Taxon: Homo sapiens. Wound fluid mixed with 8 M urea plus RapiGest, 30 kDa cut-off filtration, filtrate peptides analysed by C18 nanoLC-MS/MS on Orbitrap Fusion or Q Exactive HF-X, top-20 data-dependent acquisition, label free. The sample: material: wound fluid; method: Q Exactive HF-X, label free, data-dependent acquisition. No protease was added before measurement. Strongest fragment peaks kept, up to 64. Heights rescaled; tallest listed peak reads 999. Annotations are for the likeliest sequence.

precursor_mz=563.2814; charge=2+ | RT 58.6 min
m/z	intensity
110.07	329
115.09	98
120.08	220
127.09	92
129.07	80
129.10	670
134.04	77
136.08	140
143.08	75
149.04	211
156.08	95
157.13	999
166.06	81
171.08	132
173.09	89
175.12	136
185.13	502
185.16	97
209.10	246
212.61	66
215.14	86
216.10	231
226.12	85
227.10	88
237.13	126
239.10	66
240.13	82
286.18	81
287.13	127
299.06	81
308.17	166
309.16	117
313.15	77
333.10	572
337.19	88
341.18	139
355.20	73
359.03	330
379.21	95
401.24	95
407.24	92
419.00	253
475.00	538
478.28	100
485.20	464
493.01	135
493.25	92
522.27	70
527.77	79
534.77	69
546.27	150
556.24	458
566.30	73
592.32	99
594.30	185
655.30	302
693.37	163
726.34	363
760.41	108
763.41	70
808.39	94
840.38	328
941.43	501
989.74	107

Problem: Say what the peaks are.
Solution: {"134.04": "y1 +D", "485.20": "y4 +HVD", "556.24": "y5 +A", "655.30": "y6 +V", "726.34": "y7 +A", "840.38": "y8 +N", "941.43": "y9 +T", "527.77": "y10^2+ +L", "185.13": "b2 +AL", "286.18": "b3 +T", "760.41": "b8-18", "157.13": "a2", "287.13": "TNA internal", "308.17": "VAH internal", "379.21": "AVAH internal", "407.24": "VAHV internal", "110.07": "immonium H"}

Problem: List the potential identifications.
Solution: {"ALTNAVAHVDD": "very high"}

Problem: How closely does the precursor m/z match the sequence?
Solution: The error is +1.8 ppm relative to the theoretical m/z of 563.2804.

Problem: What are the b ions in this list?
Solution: b2 and b3.

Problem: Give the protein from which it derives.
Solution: Hemoglobin subunit alpha (HBA1, P69905), residues 66 to 76.